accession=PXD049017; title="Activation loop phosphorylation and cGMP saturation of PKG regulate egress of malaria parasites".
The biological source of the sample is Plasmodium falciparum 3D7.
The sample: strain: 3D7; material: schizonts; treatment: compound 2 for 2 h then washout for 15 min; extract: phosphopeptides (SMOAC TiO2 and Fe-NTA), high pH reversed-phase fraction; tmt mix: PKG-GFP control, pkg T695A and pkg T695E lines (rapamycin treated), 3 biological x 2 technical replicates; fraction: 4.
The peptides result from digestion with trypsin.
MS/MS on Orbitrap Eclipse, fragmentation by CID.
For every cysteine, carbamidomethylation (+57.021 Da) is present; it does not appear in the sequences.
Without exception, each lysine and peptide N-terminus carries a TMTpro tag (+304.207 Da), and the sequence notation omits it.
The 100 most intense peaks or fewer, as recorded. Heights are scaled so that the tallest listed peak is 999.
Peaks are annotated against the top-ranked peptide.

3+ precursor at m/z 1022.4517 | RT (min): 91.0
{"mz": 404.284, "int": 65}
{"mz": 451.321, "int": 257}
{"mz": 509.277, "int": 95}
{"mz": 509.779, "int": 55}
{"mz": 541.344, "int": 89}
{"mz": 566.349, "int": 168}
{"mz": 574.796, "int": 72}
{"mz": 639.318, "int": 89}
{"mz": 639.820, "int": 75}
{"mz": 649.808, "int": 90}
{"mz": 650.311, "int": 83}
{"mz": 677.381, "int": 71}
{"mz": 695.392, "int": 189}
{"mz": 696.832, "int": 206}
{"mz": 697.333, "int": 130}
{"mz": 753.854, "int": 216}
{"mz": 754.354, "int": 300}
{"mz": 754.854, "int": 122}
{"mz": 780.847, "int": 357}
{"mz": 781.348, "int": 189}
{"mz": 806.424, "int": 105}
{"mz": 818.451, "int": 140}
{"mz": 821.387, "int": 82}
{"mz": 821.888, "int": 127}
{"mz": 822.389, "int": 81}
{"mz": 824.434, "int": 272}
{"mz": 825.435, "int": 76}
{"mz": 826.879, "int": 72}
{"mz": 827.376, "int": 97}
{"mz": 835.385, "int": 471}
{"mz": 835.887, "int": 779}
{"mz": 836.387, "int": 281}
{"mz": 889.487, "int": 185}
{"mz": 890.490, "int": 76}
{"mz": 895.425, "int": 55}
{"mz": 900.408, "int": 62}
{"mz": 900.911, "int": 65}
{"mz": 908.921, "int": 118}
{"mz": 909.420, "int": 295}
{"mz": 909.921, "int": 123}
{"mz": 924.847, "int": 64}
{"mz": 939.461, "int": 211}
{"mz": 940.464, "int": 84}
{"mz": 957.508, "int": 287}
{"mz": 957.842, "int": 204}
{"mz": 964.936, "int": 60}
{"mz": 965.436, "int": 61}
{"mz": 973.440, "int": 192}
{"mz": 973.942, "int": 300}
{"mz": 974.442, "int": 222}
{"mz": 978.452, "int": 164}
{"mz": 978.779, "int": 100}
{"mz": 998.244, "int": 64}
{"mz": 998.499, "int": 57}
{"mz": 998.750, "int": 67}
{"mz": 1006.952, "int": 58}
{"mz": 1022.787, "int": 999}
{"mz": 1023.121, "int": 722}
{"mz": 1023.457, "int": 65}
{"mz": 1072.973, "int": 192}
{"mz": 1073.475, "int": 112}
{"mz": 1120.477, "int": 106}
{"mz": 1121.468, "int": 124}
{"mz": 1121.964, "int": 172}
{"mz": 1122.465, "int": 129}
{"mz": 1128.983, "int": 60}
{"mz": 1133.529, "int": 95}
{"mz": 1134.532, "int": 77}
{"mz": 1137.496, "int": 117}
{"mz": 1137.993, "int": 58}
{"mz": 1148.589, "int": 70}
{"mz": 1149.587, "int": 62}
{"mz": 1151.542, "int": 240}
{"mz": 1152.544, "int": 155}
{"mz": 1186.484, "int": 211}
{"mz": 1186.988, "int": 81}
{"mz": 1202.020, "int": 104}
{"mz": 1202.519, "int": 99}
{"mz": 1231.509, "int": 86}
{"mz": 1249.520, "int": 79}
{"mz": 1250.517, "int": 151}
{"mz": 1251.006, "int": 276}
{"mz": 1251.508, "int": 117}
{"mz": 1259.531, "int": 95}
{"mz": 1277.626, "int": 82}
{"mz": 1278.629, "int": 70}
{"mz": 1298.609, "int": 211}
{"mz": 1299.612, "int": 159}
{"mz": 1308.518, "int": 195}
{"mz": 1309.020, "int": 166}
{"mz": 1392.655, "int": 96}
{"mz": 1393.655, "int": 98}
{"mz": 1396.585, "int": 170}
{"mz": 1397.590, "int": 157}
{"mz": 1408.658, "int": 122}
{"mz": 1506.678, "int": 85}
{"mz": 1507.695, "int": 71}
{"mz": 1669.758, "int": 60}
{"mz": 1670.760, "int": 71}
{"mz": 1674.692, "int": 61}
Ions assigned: 451.32 y1, 566.35 y2, 695.39 y3, 824.43 y4, 939.46 y5, 1120.48 y6, 1249.52 y7, 1396.59 y8, 404.28 b1, 541.34 b2, 818.45 b4, 889.49 b5, 509.28 b6++, 1148.59 b7, 574.80 b7++, 1277.63 b8, 639.32 b8++, 1392.66 b9, 696.83 b9++, 753.85 b10++, 1669.76 b11, 835.39 b11++, 908.92 b12++, 973.44 b13++, 1121.47 b15++, 1250.52 b17++, 677.38 y3-H2O, 806.42 y4-H2O, 1151.54 y7-H3PO4, 1231.51 y7-H2O, 1298.61 y8-H3PO4, 649.81 y8-H3PO4++, 826.88 b11-NH3++, 900.41 b12-NH3++, 964.94 b13-NH3++, 509.78 b6++ 13C, 639.82 b8++ 13C, 650.31 y8-H3PO4++ 13C, 697.33 b9++ 13C, 754.35 b10++ 13C, 754.85 b10++ 13C2, 825.44 y4 13C, 827.38 b11-NH3++ 13C, 835.89 b11++ 13C, 836.39 b11++ 13C2, 890.49 b5 13C, 900.91 b12-NH3++ 13C, 940.46 y5 13C, 965.44 b13-NH3++ 13C, 973.94 b13++ 13C, 974.44 b13++ 13C2, 1121.96 b15++ 13C, 1122.47 b15++ 13C2, 1149.59 b7 13C, 1152.54 y7-H3PO4 13C, 1278.63 b8 13C, 1299.61 y8-H3PO4 13C, 1393.66 b9 13C, 1397.59 y8 13C, 1670.76 b11 13C
Sequence: VHNYAQMEDNYFET(+79.97)DEEDK
P(correct): 99%
Elemental formula: C117[13C]14H192N27[15N]4O49PS; Theoretical neutral mass: 3064.3295 Da; Cleavages seen: 17 of 18; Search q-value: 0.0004; Protein: Chromodomain-helicase-DNA-binding protein 1 homolog, putative (PF3D7_1023900, Q8IJG6); Location: 928-946; Residues the ladder does not order: N3-Y4